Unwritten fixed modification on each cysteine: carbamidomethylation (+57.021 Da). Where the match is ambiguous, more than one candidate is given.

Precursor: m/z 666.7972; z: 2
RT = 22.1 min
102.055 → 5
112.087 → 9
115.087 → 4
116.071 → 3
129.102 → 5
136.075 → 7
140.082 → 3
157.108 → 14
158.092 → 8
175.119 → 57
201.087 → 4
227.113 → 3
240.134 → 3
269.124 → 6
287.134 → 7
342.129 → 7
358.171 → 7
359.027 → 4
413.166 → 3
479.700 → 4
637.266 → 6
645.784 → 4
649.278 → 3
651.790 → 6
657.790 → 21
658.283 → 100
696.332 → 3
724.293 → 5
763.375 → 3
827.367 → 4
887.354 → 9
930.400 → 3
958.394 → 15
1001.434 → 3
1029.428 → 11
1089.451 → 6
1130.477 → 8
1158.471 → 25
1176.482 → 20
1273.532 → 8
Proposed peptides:
* RSMMMSYAAER, probability 0.99
Formula: C53H89N17O17S3; Error: +1.0 ppm; Bond coverage: 9 of 10; Organism: Homo sapiens; Measured neutral mass: 1331.580 Da
Peak labels:
658.283: prec-NH3^2+
175.119: y1
1158.471: b10
657.790: prec-H2O^2+
1176.482: y10
958.394: b8
157.108: y1-H2O
1029.428: b9
112.087: imm. R-NH3
887.354: b7
1130.477: a10
158.092: y1-NH3
287.134: y2-NH3
358.171: y3-NH3
136.075: imm. Y
637.266: b5
1089.451: y9
102.055: imm. E
724.293: b6
827.367: y7
201.087: internal AE
479.700: b8^2+
696.332: y6
930.400: a8
227.113: b2-NH3
1001.434: a9

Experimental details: The sample derives from Homo sapiens. Sample conditions: strain: HEK293T; material: cells. The digesting enzyme was trypsin. Fragmentation = HCD.